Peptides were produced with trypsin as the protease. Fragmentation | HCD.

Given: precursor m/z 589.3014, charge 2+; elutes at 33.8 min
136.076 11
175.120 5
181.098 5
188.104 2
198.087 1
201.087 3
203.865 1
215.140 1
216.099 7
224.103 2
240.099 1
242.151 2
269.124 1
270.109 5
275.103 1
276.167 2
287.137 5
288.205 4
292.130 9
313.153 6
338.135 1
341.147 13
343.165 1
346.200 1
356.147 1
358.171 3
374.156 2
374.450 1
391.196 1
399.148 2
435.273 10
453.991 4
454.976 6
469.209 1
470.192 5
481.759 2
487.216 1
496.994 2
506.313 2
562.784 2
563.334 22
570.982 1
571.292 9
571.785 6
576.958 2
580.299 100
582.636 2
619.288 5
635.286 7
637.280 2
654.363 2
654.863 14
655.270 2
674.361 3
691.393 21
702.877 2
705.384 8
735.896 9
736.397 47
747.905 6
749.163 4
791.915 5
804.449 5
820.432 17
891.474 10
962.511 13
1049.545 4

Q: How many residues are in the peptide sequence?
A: Its length is 11 residues.

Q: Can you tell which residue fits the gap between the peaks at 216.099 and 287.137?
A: For a gap of 71.038, the match is alanine (A), with residue mass 71.037.

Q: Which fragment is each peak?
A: y1+ +R (175.120); y2+ +L (288.205); y3+ +F (435.273); y4+ +A (506.313); y5+ +G (563.334); y6+ +Q (691.393); y6++ (346.200); y7+ +Q[Deamidated] (820.432); y8+ +A (891.474); y9+ +A (962.511); y9++ (481.759); y10+ +S (1049.545); b2+ +QS (216.099); b3+ +A (287.137); b4+ +A (358.171); b5+ +Q[Deamidated] (487.216); y6-NH3+ (674.361); b2-H2O+ (198.087); b3-H2O+ (269.124); b3-NH3+ (270.109); b4-NH3+ (341.147); b5-H2O+ (469.209); b5-NH3+ (470.192); b7-NH3+ (655.270); a2+ (188.104); parent-H2O++ (580.299); internal AQ[Deamidated] (201.087)

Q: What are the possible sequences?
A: QSAAQ[Deamidated]QGAFLR
Confidence: very strong, 99%